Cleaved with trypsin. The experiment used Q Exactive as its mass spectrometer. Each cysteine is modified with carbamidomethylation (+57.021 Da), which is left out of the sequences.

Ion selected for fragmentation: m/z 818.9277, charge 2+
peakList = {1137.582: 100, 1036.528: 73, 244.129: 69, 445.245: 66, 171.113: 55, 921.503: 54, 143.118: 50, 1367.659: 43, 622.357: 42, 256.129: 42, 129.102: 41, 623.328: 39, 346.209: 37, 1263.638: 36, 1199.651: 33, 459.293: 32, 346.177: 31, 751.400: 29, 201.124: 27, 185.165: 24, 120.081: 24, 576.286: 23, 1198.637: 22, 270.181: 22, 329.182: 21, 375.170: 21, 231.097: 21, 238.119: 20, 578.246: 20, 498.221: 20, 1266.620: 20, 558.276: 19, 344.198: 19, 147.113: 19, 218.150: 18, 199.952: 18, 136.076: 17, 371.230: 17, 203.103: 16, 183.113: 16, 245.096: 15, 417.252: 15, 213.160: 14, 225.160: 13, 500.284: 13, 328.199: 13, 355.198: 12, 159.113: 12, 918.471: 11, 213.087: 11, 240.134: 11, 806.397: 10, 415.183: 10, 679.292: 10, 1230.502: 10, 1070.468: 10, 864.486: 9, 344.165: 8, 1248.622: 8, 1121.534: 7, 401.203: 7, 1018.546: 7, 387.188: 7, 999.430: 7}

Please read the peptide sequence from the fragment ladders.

In neutral form, the 2+ precursor at m/z 818.9277 has a mass of 1635.841 Da.

In the y series, reading runs from the C-terminus and begins at water plus a proton (19.018):
y1 147.113: +128.095 = K
y2 218.150: +71.037 = A
y3 346.209: +128.059 = Q
y4 459.293: +113.084 = L/I
y5 622.357: +163.064 = Y
y6 751.400: +129.043 = E
y7 864.486: +113.086 = L/I
y8 921.503: +57.017 = G
y9 1036.528: +115.025 = maybe D
y10 1137.582: +101.054 = T
y11 1266.620: +129.038 = E
y12 1367.659: +101.039 = T
Gap from the last y ion to MH+: 269.19 = possibly L/I + R (order not shown)

b ions read from the N-terminal end; the starting point is a proton (1.007):
b2 171.113: +170.106 = possibly A + V, or G + L/I (order not shown)
b3 270.181: +99.068 = V
b4 371.230: +101.049 = T

The steps fix [170.106 Da]VTET[115.025 Da]GLEYLQAK, where a mass stands for residues that they leave open. L stands for leucine or isoleucine, which have the same mass.

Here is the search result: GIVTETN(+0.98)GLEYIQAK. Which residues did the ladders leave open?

GI weighs 170.106, for the gap of 170.106.
N(+0.98) weighs 115.027, for the gap of 115.025.
Calculated mass 1635.836 Da; observed 1635.841 Da.

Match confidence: 99%
Labelled peaks:
| m/z | ion |
|---|---|
| 147.11 | y1+ |
| 218.15 | y2+ |
| 346.21 | y3+ |
| 459.29 | y4+ |
| 622.36 | y5+ |
| 751.40 | y6+ |
| 864.49 | y7+ |
| 921.50 | y8+ |
| 1036.53 | y9+ |
| 1137.58 | y10+ |
| 1266.62 | y11+ |
| 1367.66 | y12+ |
| 171.11 | b2+ |
| 270.18 | b3+ |
| 371.23 | b4+ |
| 129.10 | y1-H2O+ |
| 201.12 | y2-NH3+ |
| 328.20 | y3-H2O+ |
| 329.18 | y3-NH3+ |
| 1248.62 | y11-H2O+ |
| 143.12 | a2+ |
| 185.17 | int(IV-CO) |
| 203.10 | int(TE-CO) |
| 213.09 | int(TE-H2O) |
| 213.16 | int(IV) |
| 231.10 | int(TE) |
| 387.19 | int(TN(+0.98)GL) |
| 415.18 | int(N(+0.98)GLE) |
| 136.08 | imm. Y |